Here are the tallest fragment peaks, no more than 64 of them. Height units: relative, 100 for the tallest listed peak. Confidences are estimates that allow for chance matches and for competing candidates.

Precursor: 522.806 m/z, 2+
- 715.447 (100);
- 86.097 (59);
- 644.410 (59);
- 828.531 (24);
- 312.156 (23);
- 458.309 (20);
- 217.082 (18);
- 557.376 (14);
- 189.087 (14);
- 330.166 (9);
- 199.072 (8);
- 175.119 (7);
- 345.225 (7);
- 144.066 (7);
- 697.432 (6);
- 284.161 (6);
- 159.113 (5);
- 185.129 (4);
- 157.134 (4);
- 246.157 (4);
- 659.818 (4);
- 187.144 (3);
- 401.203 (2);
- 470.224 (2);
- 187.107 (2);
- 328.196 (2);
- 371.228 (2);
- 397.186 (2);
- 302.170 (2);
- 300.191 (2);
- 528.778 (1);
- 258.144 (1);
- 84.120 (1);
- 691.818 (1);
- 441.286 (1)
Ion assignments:
86.097 → immonium L/I
157.134 → IA-CO internal
159.113 → SV-CO internal
175.119 → y1
185.129 → IA internal
187.107 → SV internal
189.087 → a2
199.072 → b2-H2O
217.082 → b2
246.157 → y2
258.144 → ASV internal
300.191 → SVL internal
302.170 → a3
312.156 → b3-H2O
328.196 → y3-NH3
330.166 → b3
345.225 → y3
371.228 → IASV internal
401.203 → b4
441.286 → y4-NH3
458.309 → y4
470.224 → b5-H2O
557.376 → y5
644.410 → y6
697.432 → y7-H2O
715.447 → y7
828.531 → y8
Top hit: DTIASVLVAR (confidence 99%)
Modifications: none; Monoisotopic mass: 1043.5975 Da; Protein: Sodium/potassium/calcium exchanger 5 (SLC24A5, Q71RS6); Position in protein: 383-392; Taxon: Homo sapiens

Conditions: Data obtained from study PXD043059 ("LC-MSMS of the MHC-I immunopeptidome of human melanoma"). The sample was sourced from Homo sapiens. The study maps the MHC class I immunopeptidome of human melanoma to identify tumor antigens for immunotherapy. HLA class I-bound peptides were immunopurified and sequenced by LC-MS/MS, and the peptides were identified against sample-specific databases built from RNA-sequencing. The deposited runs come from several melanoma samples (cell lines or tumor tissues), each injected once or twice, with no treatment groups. Experimental condition: extract: MHC class I immunoprecipitated peptides. Enzyme: none (no digestion step). The measurements were made on orbitrap.